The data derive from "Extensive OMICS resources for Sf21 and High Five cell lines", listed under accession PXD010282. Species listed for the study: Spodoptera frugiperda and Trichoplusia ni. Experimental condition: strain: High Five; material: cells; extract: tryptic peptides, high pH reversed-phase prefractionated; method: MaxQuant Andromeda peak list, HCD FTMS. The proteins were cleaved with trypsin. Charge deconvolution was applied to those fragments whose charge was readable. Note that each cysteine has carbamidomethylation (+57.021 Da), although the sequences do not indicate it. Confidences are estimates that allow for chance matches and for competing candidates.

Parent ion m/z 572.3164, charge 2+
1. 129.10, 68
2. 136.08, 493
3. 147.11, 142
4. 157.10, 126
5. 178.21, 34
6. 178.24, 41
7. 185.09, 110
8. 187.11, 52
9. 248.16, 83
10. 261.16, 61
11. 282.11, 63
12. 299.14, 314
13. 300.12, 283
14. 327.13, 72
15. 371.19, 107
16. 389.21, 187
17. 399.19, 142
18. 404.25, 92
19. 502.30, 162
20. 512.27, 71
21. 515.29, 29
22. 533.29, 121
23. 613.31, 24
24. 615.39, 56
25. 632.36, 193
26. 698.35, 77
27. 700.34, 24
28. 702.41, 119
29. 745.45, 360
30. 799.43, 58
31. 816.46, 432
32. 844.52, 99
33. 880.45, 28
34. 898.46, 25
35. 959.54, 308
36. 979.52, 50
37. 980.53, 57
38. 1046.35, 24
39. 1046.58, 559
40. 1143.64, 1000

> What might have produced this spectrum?
PSDVLVEGVTK
Estimated confidence: 0.99

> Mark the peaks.
y10 (1046.58) | y7 (745.45) | y9 (959.54) | b3 (300.12) | y6 (632.36) | b4 (399.19) | y1 (147.11) | a2 (157.10) | y5 (533.29) | b2 (185.09) | a4 (371.19) | y8 (844.52) | y4 (404.25) | y2 (248.16) | b5 (512.27) | y1-H2O (129.10) | b3-H2O (282.11) | b10-H2O iso1 (980.53) | b10-H2O (979.52) | y5-H2O (515.29)

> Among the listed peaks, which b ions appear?
b2, b3, b4 and b5.

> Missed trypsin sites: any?
Zero missed sites.

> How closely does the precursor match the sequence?
Calculated m/z: 572.3164; error: 0.0 ppm.

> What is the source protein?
S-methyl-5'-thioadenosine phosphorylase (LOC113499273, A0A7E5W4R3, Trichoplusia ni), residues 38 to 48.